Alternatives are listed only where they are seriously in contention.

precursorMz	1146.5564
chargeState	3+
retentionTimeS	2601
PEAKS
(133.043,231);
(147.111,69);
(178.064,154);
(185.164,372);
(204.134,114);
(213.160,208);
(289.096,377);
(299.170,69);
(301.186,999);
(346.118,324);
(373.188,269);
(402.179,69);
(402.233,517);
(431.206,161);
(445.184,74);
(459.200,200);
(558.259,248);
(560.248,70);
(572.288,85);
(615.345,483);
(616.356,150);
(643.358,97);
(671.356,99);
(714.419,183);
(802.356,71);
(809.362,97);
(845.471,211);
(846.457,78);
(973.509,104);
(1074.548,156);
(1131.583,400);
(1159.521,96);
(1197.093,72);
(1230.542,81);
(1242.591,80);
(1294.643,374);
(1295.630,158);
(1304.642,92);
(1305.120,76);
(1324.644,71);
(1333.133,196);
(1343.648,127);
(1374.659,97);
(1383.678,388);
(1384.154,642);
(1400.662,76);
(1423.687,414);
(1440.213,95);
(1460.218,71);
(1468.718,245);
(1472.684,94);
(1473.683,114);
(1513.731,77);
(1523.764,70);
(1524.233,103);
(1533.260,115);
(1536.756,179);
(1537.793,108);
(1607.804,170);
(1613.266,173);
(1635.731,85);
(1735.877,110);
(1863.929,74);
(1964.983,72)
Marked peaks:
147.111  y1
204.134  y2
301.186  y3
402.233  y4
615.345  y7
714.419  y8
845.471  y9
1735.877  y17
1863.929  y18
1964.983  y19
1197.093  y23²⁺
1304.642  y25²⁺
1333.133  y26²⁺
1383.678  y27²⁺
213.160  b2
373.188  b3
671.356  b6
1472.684  b14
1440.213  b27²⁺
1468.718  b28²⁺
299.170  y7-H2O²⁺
1295.630  y25-H2O²⁺
1324.644  y26-NH3²⁺
1374.659  y27-H2O²⁺
1523.764  y30-H2O²⁺
1524.233  y30-NH3²⁺
1460.218  b28-NH3²⁺
185.164  a2
643.358  a6
289.096  int. C[+57.0215]Q
346.118  int. C[+57.0215]QG
402.179  int. IC[+57.0215]Q
459.200  int. IC[+57.0215]QG
133.043  imm. C(cam)
1473.683  b14 isotope
Candidate: VIC[+57.0215]QGITGSQGSFHTQQAIEYGTKMVGGVTPGK via the M+1 peak (likely, 75%); or VIC[+57.0215]Q[+0.9840]GITGSQGSFHTQQAIEYGTKMVGGVTPGK (long shot, 15%)

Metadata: Digestion enzyme: trypsin. Data were collected with HCD fragmentation on LTQ Orbitrap Elite.